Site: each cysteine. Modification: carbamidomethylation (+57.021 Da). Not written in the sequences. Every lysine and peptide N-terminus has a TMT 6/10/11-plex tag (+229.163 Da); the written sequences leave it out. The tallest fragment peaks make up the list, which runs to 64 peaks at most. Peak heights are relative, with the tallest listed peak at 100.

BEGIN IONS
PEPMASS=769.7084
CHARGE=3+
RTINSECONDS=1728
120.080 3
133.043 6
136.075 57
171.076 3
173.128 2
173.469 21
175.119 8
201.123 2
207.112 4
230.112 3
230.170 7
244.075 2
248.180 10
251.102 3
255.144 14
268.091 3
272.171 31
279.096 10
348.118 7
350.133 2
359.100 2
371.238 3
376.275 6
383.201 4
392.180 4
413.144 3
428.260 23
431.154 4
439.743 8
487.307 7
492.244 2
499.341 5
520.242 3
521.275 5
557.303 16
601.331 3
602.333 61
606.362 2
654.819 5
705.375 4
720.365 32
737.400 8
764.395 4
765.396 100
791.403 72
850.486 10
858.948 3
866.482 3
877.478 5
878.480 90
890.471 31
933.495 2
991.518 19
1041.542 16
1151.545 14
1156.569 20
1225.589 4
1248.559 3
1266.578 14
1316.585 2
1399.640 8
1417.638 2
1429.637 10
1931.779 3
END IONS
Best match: GTVDYIYDCTVAYEGVPR, confident, 99%
Elemental formula: C100[13C]4H156N23[15N]O33S
Calculated mass: 2306.1092 Da
Cleavages seen: 15 of 17
Source protein: Acyltransferase-like protein (CTHT_0068560, G0SH37)
Peak identities: 133.043 = imm. C(cam), 136.075 = imm. Y, 173.128 = TV-CO internal, 175.119 = y1, 201.123 = TV internal, 230.170 = intact tag, 251.102 = DY-CO internal, 255.144 = y2-NH3, 272.171 = y2, 279.096 = DY internal, 350.133 = YEG internal, 371.238 = y3, 392.180 = DYI internal, 428.260 = y4, 487.307 = b3, 557.303 = y5, 602.333 = b4, 720.365 = y6, 737.400 = a5, 765.396 = b5, 791.403 = y7, 850.486 = a6, 878.480 = b6, 890.471 = y8, 991.518 = y9, 1041.542 = b7, 1151.545 = y10, 1156.569 = b8, 1248.559 = y11-H2O, 1266.578 = y11, 1399.640 = b10-H2O, 1417.638 = b10, 1429.637 = y12

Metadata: The sample is from Thermochaetoides thermophila. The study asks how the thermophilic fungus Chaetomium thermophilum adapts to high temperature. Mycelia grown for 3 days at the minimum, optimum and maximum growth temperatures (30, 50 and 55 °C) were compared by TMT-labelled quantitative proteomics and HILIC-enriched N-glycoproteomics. Recorded for this sample: strain: CGMCC 3.17990; material: mycelium; medium: CCM medium; time: 3 days growth; temperature: 30, 50 and 55 °C mixed in one TMT set; fraction: 13. The digest was prepared with trypsin. MS instrument: Q Exactive Plus | fragmentation: HCD.